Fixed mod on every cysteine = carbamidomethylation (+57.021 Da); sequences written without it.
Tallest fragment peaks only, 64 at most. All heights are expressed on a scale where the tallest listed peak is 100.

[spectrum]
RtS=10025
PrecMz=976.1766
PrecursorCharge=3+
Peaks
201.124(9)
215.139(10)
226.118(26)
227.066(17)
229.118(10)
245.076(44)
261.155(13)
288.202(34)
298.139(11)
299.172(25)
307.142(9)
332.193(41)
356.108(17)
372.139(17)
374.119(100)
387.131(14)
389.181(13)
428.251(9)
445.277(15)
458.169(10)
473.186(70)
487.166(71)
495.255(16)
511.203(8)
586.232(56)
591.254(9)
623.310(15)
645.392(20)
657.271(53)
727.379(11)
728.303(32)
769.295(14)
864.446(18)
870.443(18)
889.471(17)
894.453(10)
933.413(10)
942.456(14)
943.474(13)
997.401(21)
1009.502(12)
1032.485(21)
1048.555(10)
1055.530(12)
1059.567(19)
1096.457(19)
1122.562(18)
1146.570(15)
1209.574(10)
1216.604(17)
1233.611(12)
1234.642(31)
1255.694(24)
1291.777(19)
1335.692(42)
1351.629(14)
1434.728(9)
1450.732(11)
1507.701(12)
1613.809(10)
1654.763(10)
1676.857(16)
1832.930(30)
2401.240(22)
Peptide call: LPGGSSSGEAVLLAQCGSPVGIGTDIAGSIR (toss-up)
Fragment ions:
288.202: y2
889.471: y9
1059.567: y11
1255.694: y13
942.456: b11
1055.530: b12
1654.763: b18-NH3

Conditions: Sample origin: Schistosoma mansoni. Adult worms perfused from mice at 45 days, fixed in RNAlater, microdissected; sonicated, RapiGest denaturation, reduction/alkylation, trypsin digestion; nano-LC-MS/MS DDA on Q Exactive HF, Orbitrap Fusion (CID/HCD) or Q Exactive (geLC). Proteolysis: trypsin.